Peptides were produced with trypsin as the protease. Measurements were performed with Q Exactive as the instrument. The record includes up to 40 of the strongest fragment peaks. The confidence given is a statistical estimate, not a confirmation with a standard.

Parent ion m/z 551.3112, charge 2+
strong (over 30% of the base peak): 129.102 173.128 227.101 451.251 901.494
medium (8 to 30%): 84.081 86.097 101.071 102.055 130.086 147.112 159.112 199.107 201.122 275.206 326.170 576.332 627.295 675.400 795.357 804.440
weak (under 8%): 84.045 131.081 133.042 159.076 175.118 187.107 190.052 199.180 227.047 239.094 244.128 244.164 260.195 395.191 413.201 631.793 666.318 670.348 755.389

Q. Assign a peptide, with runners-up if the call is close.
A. TVPEVSVDKK (99%)

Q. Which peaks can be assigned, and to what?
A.
- 147.11: y1
- 275.21: y2
- 576.33: y5
- 675.40: y6
- 804.44: y7
- 901.49: y8
- 451.25: y8^2
- 201.12: b2
- 129.10: y1-H2O
- 130.09: y1-NH3
- 173.13: a2
- 159.11: internal-VS-CO
- 187.11: internal-VS
- 199.11: internal-PE-CO
- 227.10: internal-PE
- 244.13: internal-DK
- 326.17: internal-VPE
- 413.20: internal-PEVS
- 627.30: internal-PEVSVD
- 84.05: E-H2O immonium
- 84.08: K-NH3 immonium
- 102.06: E immonium

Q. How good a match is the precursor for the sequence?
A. Compared with the calculated m/z (551.3111), the error amounts to +0.1 ppm.